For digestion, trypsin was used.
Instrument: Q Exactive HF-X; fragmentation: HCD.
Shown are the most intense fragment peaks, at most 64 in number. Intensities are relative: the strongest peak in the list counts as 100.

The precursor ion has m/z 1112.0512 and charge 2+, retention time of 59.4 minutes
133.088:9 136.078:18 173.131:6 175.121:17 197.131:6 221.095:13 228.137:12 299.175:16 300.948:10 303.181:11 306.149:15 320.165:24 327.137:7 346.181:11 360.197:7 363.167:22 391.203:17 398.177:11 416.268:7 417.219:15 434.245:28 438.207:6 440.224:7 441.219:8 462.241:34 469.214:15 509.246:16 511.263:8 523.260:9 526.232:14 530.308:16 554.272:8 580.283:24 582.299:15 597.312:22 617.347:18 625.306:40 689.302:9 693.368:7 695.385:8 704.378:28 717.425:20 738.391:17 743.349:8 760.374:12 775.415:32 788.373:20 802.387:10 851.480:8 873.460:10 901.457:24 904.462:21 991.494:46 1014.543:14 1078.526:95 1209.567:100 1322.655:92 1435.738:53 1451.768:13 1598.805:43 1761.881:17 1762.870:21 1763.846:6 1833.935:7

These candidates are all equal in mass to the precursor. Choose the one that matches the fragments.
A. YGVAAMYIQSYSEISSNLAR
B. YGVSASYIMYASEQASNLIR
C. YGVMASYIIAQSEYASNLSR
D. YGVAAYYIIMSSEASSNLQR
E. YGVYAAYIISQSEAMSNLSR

It is D, YGVAAYYIIMSSEASSNLQR. How many b and y ions match? 6 for A, 3 for B, 4 for C, 23 for D and 11 for E.

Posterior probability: 0.99
Explained peaks: Y immonium (136.078); y1+ (175.121); b2+ (221.095); NL internal (228.137); GVAA internal (299.175); y2+ (303.181); AAY internal (306.149); b3+ (320.165); YY internal (327.137); b4+ (391.203); AYY internal (398.177); y3+ (416.268); a5+ (434.245); YYI internal (440.224); b5+ (462.241); AAYY internal (469.214); AYYI internal (511.263); y4+ (530.308); a6+ (597.312); y5+ (617.347); b6+ (625.306); y6+ (704.378); a7+ (760.374); y7+ (775.415); b7+ (788.373); a8+ (873.460); b8+ (901.457); y8+ (904.462); y9+ (991.494); b9+ (1014.543); y10+ (1078.526); y11+ (1209.567); y12+ (1322.655); y13+ (1435.738); y14+ (1598.805); y15+ (1761.881); y15+ isotope (1762.870)